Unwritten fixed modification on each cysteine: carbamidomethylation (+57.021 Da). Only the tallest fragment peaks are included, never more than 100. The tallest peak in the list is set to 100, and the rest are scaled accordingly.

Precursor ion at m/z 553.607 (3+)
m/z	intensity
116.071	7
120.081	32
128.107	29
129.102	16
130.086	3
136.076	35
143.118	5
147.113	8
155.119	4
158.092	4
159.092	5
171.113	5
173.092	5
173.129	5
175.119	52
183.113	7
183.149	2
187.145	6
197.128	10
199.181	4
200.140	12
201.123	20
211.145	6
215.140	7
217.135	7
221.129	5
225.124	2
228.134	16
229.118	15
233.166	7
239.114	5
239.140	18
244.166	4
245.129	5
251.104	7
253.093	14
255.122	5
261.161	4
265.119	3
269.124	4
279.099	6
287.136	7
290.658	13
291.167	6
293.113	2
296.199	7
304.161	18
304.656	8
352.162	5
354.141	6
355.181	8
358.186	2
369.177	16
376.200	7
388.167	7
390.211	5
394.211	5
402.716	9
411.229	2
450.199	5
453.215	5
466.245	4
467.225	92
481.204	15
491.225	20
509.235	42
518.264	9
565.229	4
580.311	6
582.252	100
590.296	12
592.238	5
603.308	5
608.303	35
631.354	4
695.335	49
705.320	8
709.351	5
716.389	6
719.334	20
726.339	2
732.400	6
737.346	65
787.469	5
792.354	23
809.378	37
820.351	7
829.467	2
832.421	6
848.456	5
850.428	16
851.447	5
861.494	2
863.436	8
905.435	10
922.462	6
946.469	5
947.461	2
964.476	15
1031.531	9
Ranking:
- [Acetyl]-LTHDVELNLDYER 80%
Explained peaks: 582.252 (y4), 467.225 (y3), 737.346 (b6), 175.119 (y1), 695.335 (y5), 509.235 (b4), 809.378 (y6), 136.076 (imm. Y), 608.303 (b5), 128.107 (a1), 792.354 (y6-NH3), 201.123 (int. VE-CO), 491.225 (b4-H2O), 719.334 (b6-H2O), 304.161 (y2), 239.140 (b2-H2O), 369.177 (b6++), 850.428 (b7), 228.134 (int. LN), 964.476 (b8), 229.118 (int. VE), 481.204 (int. HDVE), 253.093 (int. HD), 200.140 (int. LN-CO), 590.296 (b5-H2O), 905.435 (y7-NH3), 304.656 (b5++), 251.104 (int. DY-CO), 287.136 (y2-NH3), 376.200 (b3-H2O), 832.421 (b7-H2O), 922.462 (y7), 279.099 (int. DY), 354.141 (int. THD), 580.311 (a5), 450.199 (y3-NH3), 352.162 (int. HDV), 255.122 (b4++), 239.114 (int. TH), 946.469 (b8-H2O), 394.211 (b3), 709.351 (a6), 158.092 (y1-NH3), 565.229 (y4-NH3), 265.119 (int. YE-CO), 293.113 (int. YE)

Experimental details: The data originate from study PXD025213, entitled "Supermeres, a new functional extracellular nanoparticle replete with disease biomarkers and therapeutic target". Material from Homo sapiens was analysed. Proteolysis: trypsin. The instrument in this experiment was Q Exactive Plus; ions were fragmented by HCD.